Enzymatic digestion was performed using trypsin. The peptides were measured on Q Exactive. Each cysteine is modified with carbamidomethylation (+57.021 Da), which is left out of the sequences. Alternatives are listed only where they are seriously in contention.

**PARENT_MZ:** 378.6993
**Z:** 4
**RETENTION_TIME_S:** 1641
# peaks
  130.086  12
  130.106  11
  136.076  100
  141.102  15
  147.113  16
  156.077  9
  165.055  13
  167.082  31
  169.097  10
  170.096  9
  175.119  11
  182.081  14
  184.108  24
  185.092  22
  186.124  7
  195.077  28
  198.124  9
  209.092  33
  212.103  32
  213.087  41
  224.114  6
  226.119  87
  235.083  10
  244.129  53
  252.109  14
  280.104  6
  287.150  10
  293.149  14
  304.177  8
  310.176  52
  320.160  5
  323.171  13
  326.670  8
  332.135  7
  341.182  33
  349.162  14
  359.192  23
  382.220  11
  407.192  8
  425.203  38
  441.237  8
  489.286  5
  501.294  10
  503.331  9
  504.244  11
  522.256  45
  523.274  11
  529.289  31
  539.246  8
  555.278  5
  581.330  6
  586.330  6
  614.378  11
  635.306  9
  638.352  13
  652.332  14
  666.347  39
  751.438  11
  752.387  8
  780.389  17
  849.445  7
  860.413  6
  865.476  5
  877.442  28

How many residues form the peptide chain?
13 residues.

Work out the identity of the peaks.
136.076 is Y immonium; 226.119 is int. PAG; 310.176 is y2; 522.256 is y4; 425.203 is y3; 341.182 is int. PDK; 212.103 is b2; 877.442 is b8; 195.077 is b2-NH3; 184.108 is a2; 652.332 is b5; 349.162 is b3; 293.149 is b8+++; 182.081 is y1; 504.244 is y4-H2O; 382.220 is int. RPAG; 635.306 is b5-NH3; 407.192 is y3-H2O; 326.670 is b5++; 441.237 is int. HFR; 849.445 is a8; 332.135 is b3-NH3; 860.413 is b8-NH3; 555.278 is int. NHFR

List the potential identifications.
* PNHFRPAGLPDKY	near certain

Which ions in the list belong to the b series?
b2, b3, b5 and b8.